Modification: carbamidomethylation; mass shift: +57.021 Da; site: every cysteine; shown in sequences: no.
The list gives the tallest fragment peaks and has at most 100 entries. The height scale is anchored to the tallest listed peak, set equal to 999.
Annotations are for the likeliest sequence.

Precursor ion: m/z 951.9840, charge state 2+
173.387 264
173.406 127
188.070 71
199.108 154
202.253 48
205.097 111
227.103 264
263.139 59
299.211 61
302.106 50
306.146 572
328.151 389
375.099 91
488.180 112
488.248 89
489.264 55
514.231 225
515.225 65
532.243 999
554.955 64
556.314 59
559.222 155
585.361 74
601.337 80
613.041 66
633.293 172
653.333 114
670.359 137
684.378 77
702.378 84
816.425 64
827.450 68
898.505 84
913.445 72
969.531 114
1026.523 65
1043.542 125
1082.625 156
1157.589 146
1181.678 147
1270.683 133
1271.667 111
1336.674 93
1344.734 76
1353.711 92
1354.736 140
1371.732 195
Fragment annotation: 199.108 = internal-TP; 205.097 = y1; 227.103 = internal-PE; 306.146 = y2; 328.151 = internal-TPE; 488.248 = internal-NPYL; 514.231 = y4-H2O; 532.243 = y4; 556.314 = b6; 601.337 = internal-PYLNL; 633.293 = y5; 653.333 = b7-NH3; 670.359 = b7; 913.445 = b9-NH3; 1026.523 = b10-NH3; 1043.542 = b10; 1157.589 = b11; 1270.683 = b12; 1353.711 = b13-H2O; 1371.732 = b13
Rank 1: LGGVTQNPYLNLTPETW (very high)
Calculated monoisotopic mass: 1901.9523 Da
Protein match: Periplasmic oligopeptide-binding protein (oppA, A0A0D8FXN5)
Precursor neutral mass: 1901.953 Da

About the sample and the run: Sampled organism(s): Ferrimicrobium acidiphilum DSM 19497. Sample conditions: run type: fraction series; strain: DSM 19497; material: cells; fraction: basic reverse phase fraction 01. The digest was prepared with trypsin. Note that the data were acquired on Orbitrap Fusion with HCD fragmentation.